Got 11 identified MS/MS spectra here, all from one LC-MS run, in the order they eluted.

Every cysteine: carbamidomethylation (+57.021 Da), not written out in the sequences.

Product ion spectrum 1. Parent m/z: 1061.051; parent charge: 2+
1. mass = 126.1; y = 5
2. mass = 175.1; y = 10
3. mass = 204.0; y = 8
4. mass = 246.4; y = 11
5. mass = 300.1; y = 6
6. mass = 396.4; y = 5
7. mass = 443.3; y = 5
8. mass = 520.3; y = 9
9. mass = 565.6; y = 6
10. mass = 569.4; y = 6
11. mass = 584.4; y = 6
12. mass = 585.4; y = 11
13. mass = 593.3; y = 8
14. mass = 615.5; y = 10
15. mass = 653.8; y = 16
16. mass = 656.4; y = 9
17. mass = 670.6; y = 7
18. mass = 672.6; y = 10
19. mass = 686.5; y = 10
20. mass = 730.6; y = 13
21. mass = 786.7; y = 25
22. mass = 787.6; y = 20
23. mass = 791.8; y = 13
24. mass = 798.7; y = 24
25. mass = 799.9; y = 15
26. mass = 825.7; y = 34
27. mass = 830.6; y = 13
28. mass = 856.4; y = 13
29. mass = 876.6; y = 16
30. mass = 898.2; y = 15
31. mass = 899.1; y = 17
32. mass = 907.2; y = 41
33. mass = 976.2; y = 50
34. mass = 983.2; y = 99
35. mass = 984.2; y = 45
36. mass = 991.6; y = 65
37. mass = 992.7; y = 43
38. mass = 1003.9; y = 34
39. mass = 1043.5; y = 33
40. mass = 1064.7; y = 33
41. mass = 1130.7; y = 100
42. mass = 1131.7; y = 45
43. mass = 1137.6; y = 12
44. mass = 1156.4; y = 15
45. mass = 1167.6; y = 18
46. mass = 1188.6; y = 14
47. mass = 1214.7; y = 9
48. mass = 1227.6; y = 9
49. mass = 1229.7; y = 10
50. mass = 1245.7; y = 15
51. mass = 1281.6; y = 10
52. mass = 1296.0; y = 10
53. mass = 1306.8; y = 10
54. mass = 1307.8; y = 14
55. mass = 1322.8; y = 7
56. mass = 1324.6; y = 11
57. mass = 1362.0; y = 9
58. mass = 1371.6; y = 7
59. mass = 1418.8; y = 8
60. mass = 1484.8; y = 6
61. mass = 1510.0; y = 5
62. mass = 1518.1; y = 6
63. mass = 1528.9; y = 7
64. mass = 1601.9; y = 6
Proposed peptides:
  KYIDDLKDPGPTGKPYSAR | very likely, 90%
Calculated monoisotopic mass: 2120.0902 Da
Neutral mass: 2120.087 Da
Fragment ions: 175.1 (y1+), 246.4 (y2+), 520.3 (b4+), 593.3 (y5+), 672.6 (b12++), 730.6 (b6-H2O+), 876.6 (b7+), 991.6 (b8+), 992.7 (b8+ 13C), 1130.7 (y11+), 1131.7 (y11+ 13C), 1245.7 (y12+), 1528.9 (b14+), 1601.9 (y15+)

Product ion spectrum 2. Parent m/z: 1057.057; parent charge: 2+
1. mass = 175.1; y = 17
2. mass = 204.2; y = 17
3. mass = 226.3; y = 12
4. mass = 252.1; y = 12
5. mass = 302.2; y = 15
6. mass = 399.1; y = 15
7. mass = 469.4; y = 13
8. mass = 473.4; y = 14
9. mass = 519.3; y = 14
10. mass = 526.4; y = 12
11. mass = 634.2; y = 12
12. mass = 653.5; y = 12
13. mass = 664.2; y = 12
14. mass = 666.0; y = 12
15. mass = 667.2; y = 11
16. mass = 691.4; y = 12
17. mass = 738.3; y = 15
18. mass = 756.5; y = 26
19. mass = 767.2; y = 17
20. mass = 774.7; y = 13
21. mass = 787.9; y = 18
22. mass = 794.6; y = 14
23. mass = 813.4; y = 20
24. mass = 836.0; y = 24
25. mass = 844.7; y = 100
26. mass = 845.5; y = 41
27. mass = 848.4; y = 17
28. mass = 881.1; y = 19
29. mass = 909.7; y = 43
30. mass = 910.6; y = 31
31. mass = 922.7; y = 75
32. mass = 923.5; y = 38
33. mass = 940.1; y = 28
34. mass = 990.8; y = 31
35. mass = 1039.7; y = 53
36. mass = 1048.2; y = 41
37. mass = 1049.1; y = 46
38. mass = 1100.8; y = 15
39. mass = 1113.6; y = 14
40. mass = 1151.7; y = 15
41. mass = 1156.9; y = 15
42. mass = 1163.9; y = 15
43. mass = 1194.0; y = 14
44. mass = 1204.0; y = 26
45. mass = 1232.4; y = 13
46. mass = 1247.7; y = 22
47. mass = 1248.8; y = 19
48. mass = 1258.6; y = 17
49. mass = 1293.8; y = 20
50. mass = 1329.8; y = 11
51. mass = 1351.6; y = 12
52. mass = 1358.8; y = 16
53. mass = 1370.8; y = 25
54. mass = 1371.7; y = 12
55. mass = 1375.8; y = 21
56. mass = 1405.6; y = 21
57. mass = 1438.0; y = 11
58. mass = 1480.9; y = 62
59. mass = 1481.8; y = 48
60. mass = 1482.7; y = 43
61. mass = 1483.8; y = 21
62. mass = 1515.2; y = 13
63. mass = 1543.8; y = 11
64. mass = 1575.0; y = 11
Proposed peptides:
  GVLPATQAQGVTSM(+15.99)PSVAAGVR | very likely, 90%
Calculated monoisotopic mass: 2112.0997 Da
Neutral mass: 2112.099 Da
Fragment ions: 473.4 (y5+), 756.5 (y8+), 787.9 (y16++), 922.7 (y19++), 990.8 (y10+), 1048.2 (p-H2O++), 1247.7 (y13+), 1248.8 (y13+ 13C), 1329.8 (a14+), 1375.8 (y14+), 1575.0 (y16+)

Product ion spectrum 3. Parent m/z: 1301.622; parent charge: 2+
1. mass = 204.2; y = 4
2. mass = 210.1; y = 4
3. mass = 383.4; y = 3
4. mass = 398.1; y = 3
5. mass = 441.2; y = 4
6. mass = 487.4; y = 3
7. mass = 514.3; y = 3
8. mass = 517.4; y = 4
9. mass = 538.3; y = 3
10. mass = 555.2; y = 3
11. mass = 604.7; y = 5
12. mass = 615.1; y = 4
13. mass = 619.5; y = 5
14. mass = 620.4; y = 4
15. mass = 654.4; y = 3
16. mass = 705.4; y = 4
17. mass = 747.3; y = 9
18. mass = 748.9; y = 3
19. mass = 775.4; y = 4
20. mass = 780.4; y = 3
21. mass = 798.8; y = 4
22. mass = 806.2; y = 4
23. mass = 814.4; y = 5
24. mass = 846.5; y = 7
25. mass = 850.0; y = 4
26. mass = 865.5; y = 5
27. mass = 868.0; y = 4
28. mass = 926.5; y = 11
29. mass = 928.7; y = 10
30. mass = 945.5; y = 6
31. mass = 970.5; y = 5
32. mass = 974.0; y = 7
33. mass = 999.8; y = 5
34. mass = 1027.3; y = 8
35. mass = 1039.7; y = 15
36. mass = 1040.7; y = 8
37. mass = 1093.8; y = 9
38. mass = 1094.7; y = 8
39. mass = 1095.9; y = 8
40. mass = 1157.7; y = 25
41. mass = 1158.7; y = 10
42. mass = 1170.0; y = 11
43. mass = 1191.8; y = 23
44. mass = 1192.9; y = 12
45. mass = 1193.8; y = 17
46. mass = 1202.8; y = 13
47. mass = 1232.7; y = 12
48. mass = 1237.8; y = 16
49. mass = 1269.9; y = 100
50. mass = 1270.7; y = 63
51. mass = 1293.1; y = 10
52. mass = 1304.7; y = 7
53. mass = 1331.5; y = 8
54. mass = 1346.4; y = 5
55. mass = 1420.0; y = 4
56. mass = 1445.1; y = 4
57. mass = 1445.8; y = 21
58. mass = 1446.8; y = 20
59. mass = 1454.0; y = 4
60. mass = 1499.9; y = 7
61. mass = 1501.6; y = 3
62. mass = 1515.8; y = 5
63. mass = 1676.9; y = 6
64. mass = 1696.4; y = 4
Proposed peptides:
  AQEEM(+15.99)AHLLYGADPDVVQPM(+15.99)TVR | very likely, 90%
Calculated monoisotopic mass: 2601.2203 Da
Neutral mass: 2601.229 Da
Fragment ions: 441.2 (b4-NH3+), 619.5 (y5+), 747.3 (y6+), 846.5 (y7+), 926.5 (b8+), 928.7 (y8-NH3+ or b17++), 945.5 (y8+), 999.8 (y18++), 1039.7 (b9+), 1040.7 (b9+ 13C), 1157.7 (y10+), 1158.7 (y10+ 13C), 1202.8 (b10+), 1445.8 (b13+), 1446.8 (b13+ 13C), 1676.9 (y15+)

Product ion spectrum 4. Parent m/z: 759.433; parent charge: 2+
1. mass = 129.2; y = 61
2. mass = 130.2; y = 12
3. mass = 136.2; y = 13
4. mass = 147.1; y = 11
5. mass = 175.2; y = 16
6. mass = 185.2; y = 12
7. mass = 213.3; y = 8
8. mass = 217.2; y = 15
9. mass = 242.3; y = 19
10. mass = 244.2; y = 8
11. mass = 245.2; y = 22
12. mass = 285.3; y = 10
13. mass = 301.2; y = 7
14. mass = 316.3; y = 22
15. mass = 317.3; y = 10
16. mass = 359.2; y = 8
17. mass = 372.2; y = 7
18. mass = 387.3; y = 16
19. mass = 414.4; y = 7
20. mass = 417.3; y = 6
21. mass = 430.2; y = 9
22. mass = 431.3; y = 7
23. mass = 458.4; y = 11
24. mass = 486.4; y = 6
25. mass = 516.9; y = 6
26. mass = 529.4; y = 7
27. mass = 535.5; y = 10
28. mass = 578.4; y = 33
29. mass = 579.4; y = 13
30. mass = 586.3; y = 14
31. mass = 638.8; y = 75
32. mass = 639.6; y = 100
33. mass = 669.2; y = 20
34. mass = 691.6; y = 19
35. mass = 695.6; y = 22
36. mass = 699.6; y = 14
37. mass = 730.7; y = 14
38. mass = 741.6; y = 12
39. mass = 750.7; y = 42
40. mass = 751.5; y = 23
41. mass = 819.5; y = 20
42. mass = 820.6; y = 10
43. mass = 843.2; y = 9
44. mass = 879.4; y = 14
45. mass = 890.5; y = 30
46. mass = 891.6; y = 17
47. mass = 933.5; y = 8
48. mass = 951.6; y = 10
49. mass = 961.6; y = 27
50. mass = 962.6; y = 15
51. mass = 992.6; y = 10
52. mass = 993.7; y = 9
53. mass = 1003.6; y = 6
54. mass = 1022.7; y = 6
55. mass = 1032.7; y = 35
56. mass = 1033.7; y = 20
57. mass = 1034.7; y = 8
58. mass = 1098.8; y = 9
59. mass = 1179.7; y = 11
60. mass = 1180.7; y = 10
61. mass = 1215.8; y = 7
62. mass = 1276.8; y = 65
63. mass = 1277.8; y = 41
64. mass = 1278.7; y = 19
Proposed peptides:
  KLPFAAAQIGQAFR | near certain, 99%
Calculated monoisotopic mass: 1516.8514 Da
Neutral mass: 1516.851 Da
Fragment ions: 175.2 (y1+), 242.3 (b2+), 414.4 (b8++), 458.4 (a4+), 486.4 (b4+), 516.9 (y10++), 529.4 (a5+), 578.4 (y5+), 579.4 (y5+ 13C), 638.8 (y12++), 691.6 (y6+), 695.6 (y13++), 699.6 (b7+), 750.7 (p-H2O++), 819.5 (y7+), 820.6 (y7+ 13C), 890.5 (y8+), 891.6 (y8+ 13C), 961.6 (y9+), 962.6 (y9+ 13C), 1032.7 (y10+), 1033.7 (y10+ 13C), 1179.7 (y11+), 1276.8 (y12+), 1277.8 (y12+ 13C)

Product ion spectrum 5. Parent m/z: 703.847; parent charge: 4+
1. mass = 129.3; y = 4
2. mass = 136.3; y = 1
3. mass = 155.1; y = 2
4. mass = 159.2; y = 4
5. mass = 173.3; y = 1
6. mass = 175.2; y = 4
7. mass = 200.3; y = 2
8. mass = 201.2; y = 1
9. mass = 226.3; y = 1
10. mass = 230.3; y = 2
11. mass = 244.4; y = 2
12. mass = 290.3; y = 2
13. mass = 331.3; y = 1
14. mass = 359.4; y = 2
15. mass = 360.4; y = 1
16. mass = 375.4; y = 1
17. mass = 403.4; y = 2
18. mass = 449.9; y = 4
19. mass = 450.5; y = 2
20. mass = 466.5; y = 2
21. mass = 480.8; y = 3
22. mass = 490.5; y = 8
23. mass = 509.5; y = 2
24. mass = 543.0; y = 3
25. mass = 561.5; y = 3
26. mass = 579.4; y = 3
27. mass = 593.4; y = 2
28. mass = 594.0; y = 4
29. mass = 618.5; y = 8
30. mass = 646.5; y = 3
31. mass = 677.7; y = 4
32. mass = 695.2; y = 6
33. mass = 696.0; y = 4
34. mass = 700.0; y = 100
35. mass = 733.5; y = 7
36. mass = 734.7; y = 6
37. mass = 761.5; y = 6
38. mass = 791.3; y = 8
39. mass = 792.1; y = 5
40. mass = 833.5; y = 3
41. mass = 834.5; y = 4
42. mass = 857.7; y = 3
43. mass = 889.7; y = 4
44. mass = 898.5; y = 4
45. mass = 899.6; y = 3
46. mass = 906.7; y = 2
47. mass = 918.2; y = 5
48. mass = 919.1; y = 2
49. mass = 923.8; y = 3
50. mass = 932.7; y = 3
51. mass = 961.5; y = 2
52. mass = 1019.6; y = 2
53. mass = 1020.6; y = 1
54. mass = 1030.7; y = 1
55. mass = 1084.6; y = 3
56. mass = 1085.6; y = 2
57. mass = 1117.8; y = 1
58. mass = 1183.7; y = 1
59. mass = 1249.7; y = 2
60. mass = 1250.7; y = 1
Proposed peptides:
  QADKYEDKGPVIDAVVWHDGEVWR | near certain, 99%
Calculated monoisotopic mass: 2811.3616 Da
Neutral mass: 2811.359 Da
Fragment ions: 159.2 (W immonium), 175.2 (y1+), 449.9 (y7++), 543.0 (y8++), 646.5 (y5+), 761.5 (y6+), 898.5 (y7+), 899.6 (y7+ 13C), 918.2 (y16++), 1084.6 (y8+), 1085.6 (y8+ 13C)

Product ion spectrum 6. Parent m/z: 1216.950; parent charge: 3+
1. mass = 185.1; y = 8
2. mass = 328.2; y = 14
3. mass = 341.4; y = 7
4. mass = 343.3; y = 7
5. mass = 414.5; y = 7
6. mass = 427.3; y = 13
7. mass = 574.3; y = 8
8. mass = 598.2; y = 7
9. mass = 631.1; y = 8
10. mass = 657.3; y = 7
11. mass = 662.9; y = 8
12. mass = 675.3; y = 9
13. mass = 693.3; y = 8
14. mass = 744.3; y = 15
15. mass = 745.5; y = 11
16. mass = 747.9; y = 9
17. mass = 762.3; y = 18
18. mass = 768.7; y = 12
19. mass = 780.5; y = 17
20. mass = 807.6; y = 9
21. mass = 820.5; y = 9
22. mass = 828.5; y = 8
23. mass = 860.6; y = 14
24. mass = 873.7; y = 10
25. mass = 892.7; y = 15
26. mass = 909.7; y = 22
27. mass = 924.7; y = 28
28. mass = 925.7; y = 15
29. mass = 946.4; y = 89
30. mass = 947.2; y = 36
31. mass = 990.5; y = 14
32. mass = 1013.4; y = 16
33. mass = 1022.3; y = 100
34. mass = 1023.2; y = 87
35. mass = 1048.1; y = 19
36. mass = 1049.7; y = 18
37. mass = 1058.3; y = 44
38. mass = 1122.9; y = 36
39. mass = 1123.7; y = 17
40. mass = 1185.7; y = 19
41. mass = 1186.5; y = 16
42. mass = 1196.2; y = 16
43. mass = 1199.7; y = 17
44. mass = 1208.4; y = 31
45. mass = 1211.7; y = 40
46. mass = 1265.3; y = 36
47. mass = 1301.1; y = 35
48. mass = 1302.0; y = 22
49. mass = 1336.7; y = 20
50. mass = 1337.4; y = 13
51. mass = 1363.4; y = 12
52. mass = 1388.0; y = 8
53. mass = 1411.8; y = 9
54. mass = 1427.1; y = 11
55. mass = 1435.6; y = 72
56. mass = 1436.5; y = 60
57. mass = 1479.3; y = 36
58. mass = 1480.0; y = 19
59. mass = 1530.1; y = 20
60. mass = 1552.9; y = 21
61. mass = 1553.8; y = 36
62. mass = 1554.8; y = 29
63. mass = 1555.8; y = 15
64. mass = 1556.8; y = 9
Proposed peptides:
  ASSDSGSTSPTAAVSVEAPEPVEVIVKEPPQSTPAVK | very likely, 90%
Calculated monoisotopic mass: 3647.8418 Da
Neutral mass: 3647.828 Da
Fragment ions: 343.3 (b4-H2O+), 574.3 (b7-H2O+), 675.3 (b8-H2O+), 693.3 (b8+), 762.3 (b9-H2O+), 780.5 (b9+), 909.7 (y17++), 924.7 (y9+), 925.7 (y9+ 13C), 1022.3 (y19++), 1058.3 (y20++), 1122.9 (y21++), 1265.3 (y24++), 1301.1 (y25++), 1336.7 (y26++), 1363.4 (b28++), 1411.8 (b29++), 1435.6 (y28++), 1479.3 (y29++)

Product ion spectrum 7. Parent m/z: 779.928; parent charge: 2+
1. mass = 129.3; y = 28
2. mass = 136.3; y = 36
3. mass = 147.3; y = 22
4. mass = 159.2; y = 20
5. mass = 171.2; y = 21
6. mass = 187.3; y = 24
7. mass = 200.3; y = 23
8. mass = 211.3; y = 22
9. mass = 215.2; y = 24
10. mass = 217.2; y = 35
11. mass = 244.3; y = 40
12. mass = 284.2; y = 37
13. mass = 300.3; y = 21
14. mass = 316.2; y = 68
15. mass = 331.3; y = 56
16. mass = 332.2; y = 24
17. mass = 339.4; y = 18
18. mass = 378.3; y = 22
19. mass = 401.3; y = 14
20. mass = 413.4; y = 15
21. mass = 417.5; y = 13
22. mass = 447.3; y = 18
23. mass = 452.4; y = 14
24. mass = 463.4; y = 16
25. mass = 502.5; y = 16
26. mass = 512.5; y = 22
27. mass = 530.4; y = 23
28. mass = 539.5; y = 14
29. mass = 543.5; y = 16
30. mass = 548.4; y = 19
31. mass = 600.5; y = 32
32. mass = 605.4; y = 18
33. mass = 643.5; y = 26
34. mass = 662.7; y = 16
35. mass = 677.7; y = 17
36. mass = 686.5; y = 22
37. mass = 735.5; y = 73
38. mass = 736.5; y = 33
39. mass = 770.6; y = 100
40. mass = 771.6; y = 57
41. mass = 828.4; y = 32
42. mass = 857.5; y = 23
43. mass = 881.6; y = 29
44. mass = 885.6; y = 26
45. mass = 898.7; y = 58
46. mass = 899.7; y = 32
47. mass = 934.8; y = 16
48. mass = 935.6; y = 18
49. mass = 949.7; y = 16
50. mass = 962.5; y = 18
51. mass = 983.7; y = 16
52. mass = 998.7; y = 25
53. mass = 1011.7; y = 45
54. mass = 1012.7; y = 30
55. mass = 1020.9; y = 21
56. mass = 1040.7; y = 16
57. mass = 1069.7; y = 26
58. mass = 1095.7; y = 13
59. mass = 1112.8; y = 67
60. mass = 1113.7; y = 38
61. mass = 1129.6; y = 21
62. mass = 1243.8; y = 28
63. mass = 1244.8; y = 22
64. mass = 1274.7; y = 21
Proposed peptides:
  TDVMTLQGLGLVSPK | near certain, 99%
Calculated monoisotopic mass: 1557.8436 Da
Neutral mass: 1557.841 Da
Fragment ions: 129.3 (y1-H2O+), 147.3 (y1+), 217.2 (b2+), 244.3 (y2+), 316.2 (b3+), 331.3 (y3+), 413.4 (y4-NH3+), 447.3 (b4+), 530.4 (b5-H2O+), 543.5 (y5+), 548.4 (b5+), 600.5 (y6+), 643.5 (b6-H2O+), 770.6 (y8+), 828.4 (b8-H2O+), 881.6 (y9-NH3+), 898.7 (y9+), 899.7 (y9+ 13C), 998.7 (b10-H2O+), 1011.7 (y10+), 1012.7 (y10+ 13C), 1095.7 (y11-NH3+), 1112.8 (y11+), 1113.7 (y11+ 13C), 1129.6 (b11+), 1243.8 (y12+), 1244.8 (y12+ 13C)

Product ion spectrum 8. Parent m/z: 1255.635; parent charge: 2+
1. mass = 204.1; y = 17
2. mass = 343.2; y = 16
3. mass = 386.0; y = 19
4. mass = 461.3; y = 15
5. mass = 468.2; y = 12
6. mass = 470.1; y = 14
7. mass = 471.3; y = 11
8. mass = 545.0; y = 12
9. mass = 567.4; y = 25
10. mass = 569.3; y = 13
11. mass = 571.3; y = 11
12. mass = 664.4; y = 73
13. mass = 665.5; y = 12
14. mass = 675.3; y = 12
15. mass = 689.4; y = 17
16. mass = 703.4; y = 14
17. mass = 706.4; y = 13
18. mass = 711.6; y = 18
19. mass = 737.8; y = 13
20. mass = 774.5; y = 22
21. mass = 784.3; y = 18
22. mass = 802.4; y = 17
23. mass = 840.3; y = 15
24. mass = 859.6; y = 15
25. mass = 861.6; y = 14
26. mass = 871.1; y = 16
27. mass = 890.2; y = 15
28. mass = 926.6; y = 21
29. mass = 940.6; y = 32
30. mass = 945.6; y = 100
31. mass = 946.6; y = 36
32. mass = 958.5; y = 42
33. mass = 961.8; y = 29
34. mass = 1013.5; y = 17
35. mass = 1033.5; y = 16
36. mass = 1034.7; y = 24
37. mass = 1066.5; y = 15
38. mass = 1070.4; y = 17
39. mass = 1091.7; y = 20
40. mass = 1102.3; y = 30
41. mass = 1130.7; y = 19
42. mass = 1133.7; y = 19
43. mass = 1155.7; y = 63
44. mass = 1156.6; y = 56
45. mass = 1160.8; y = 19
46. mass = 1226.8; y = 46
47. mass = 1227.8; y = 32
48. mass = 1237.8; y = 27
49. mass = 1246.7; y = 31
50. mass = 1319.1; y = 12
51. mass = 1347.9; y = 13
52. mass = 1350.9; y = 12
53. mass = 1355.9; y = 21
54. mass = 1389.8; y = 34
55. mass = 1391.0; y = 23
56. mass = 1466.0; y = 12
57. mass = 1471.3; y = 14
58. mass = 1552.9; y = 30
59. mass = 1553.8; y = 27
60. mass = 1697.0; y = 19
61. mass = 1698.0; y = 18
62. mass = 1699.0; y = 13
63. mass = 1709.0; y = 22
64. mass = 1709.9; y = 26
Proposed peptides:
  VGSCIDGIGVYYAPLPPSPPPPEK | near certain, 99%
Calculated monoisotopic mass: 2509.2563 Da
Neutral mass: 2509.255 Da
Fragment ions: 567.4 (y5+), 664.4 (y6+), 665.5 (y6+ 13C), 689.4 (b7+), 774.5 (a8+), 802.4 (b8+), 859.6 (b9+), 945.6 (y9+), 946.6 (y9+ 13C), 958.5 (b10+), 1155.7 (y11+), 1156.6 (y11+ 13C), 1226.8 (y12+), 1227.8 (y12+ 13C), 1246.7 (p-H2O++), 1389.8 (y13+), 1391.0 (y13+ 13C), 1552.9 (y14+), 1553.8 (y14+ 13C), 1709.0 (y16+), 1709.9 (y16+ 13C)

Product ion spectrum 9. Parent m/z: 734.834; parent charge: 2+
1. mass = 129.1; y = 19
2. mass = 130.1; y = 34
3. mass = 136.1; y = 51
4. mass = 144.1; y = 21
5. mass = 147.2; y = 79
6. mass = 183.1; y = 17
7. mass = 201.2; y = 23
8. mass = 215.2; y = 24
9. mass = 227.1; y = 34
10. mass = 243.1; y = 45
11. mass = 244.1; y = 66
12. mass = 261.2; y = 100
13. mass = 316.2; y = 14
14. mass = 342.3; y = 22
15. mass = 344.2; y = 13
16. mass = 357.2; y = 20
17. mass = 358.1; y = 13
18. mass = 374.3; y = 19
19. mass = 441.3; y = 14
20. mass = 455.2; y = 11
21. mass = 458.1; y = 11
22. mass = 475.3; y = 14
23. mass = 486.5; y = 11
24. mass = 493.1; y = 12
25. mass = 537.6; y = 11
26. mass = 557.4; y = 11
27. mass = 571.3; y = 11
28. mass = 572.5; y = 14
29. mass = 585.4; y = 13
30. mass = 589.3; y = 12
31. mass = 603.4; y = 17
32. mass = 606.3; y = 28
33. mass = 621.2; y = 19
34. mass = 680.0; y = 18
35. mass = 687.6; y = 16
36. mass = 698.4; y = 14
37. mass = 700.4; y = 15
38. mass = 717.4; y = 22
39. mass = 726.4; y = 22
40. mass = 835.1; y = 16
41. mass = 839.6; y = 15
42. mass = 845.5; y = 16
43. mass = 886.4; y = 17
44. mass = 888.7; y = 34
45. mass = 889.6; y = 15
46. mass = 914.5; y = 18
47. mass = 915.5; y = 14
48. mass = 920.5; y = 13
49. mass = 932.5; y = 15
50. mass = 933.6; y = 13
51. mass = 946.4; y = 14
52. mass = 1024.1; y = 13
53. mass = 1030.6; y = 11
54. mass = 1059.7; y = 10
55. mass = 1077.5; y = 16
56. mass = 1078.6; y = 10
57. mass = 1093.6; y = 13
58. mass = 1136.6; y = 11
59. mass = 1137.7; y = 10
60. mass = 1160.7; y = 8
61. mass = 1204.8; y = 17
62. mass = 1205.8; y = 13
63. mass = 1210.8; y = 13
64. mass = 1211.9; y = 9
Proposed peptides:
  LETEGWESYLNQ | near certain, 99%
Calculated monoisotopic mass: 1467.6518 Da
Neutral mass: 1467.653 Da
Fragment ions: 129.1 (y1-H2O+), 130.1 (y1-NH3+), 136.1 (Y immonium), 147.2 (y1+), 215.2 (a2+), 243.1 (b2+), 244.1 (y2-NH3+), 261.2 (y2+), 316.2 (a3+), 344.2 (b3+), 357.2 (y3-NH3+), 374.3 (y3+), 455.2 (b4-H2O+), 606.3 (y5-H2O+), 698.4 (b6-H2O+), 845.5 (b7+), 914.5 (b8-H2O+), 932.5 (b8+), 1077.5 (b9-H2O+), 1078.6 (b9-H2O+ 13C)

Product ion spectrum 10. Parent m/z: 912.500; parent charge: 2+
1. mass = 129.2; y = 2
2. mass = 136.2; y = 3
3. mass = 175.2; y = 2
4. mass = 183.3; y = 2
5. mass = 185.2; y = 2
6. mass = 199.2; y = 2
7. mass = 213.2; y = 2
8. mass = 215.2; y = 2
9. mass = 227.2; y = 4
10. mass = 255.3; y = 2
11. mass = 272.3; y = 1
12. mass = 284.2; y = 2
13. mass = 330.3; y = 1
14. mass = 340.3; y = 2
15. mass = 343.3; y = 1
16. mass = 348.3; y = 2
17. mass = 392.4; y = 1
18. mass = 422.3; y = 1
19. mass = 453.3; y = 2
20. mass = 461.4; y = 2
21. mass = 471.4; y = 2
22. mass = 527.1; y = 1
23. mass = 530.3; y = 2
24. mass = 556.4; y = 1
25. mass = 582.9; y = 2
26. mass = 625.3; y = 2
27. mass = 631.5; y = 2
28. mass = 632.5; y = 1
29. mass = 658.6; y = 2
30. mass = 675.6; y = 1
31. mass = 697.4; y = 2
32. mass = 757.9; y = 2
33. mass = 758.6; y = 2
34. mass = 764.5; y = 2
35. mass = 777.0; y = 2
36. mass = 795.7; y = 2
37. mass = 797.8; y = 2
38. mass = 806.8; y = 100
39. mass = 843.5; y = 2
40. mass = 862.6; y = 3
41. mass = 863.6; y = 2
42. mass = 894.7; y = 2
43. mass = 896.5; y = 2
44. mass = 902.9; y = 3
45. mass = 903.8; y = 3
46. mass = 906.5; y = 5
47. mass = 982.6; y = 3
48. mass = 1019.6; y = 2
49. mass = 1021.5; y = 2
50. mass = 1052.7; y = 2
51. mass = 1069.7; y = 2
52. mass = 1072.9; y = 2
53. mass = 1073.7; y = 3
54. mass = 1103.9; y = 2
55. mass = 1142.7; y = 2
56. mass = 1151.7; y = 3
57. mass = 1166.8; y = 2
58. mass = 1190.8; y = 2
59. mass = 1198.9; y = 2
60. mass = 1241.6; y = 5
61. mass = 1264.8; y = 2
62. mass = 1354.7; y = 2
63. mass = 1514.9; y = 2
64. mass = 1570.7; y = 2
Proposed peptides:
  LVPPGGLAEFPDAVLNSK | very likely, 90%
Calculated monoisotopic mass: 1822.9829 Da
Neutral mass: 1822.985 Da
Fragment ions: 213.2 (b2+), 348.3 (y3+), 806.8 (y16++), 843.5 (y8+), 903.8 (p-H2O++)

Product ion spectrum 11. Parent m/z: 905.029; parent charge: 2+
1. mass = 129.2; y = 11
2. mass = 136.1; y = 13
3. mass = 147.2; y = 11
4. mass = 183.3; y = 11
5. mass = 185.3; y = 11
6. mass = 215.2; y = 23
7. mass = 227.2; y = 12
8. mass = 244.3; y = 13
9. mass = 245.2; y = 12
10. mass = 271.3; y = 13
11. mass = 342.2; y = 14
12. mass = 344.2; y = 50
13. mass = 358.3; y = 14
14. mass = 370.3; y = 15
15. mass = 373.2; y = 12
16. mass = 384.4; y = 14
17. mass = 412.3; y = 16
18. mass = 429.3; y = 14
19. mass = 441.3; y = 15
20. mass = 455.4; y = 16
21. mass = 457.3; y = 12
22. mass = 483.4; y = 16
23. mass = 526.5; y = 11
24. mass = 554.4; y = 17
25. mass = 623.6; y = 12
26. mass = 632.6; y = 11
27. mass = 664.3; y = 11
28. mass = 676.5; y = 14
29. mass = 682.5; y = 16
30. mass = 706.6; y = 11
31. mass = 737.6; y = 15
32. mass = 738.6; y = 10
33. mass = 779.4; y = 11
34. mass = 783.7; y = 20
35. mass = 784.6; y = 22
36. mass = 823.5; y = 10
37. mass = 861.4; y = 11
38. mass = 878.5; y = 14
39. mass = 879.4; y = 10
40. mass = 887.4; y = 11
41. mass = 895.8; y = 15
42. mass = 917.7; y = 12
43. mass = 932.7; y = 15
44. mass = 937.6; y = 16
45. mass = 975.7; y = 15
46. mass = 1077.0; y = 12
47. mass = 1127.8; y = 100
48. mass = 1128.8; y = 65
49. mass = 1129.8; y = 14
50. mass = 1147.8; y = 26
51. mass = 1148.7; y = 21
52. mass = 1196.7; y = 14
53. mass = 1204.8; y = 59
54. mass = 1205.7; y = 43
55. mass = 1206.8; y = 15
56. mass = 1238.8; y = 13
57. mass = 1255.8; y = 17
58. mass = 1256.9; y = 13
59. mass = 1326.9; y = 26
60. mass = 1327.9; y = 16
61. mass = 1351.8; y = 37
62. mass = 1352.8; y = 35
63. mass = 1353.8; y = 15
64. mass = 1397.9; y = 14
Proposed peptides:
  GIIGAAAQPVSGVLDLLSK | very likely, 90%
Calculated monoisotopic mass: 1808.0407 Da
Neutral mass: 1808.043 Da
Fragment ions: 129.2 (y1-H2O+), 147.2 (y1+), 384.4 (a5+), 412.3 (b5+), 455.4 (a6+), 483.4 (b6+), 526.5 (a7+), 554.4 (b7+), 682.5 (b8+), 779.4 (b9+), 878.5 (b10+), 1127.8 (y11+), 1128.8 (y11+ 13C), 1238.8 (y12-NH3+), 1255.8 (y12+), 1256.9 (y12+ 13C), 1326.9 (y13+), 1327.9 (y13+ 13C), 1397.9 (y14+)

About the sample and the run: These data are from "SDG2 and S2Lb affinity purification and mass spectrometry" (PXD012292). The sample material stems from Arabidopsis thaliana. Anti-GFP or anti-MYC trap immunoprecipitation from 10-day-old seedlings in modified RIPA buffer; single SDS-PAGE gel slice, in-gel trypsin/LysC digestion; nanoLC C18 100-min gradient on Orbitrap Fusion, HCD MS/MS in ion trap. Recorded for this sample: material: seedlings; time: 10 days old. Proteins were digested with trypsin. Instrument of acquisition: Orbitrap Fusion. MS2 resolution: low (0.5 m/z tolerance).